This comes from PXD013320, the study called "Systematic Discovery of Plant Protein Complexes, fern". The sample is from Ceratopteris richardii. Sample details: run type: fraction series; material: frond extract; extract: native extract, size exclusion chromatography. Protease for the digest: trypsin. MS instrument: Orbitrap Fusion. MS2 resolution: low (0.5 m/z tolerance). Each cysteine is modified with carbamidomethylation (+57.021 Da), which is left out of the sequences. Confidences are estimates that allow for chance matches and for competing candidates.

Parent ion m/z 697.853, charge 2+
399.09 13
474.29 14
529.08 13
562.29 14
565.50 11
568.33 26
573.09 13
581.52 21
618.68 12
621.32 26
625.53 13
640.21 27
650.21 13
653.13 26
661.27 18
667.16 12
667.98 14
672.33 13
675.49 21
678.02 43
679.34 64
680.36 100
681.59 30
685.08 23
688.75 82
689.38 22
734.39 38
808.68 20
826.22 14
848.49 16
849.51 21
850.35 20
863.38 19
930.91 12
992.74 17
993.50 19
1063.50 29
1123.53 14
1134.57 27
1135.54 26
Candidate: IFAAEEIM[+15.9949]DLAR
Match probability: 0.99
Mods: oxidation on M8
Chemical formula: C61H99N15O20S
Monoisotopic mass: 1393.6912 Da
Bonds covered: 6 of 11
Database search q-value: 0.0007
Protein: Uncharacterized protein ycf23 (KP509_18G071800, A0A8T2SRI4)
Protein's organism: Ceratopteris richardii
Observed mass: 1393.691 Da
Identified fragments: 474.29: y4 | 621.32: y5 | 661.27: b6 | 688.75: prec-18(2+) | 734.39: y6 | 863.38: y7 | 1063.50: y9 | 1134.57: y10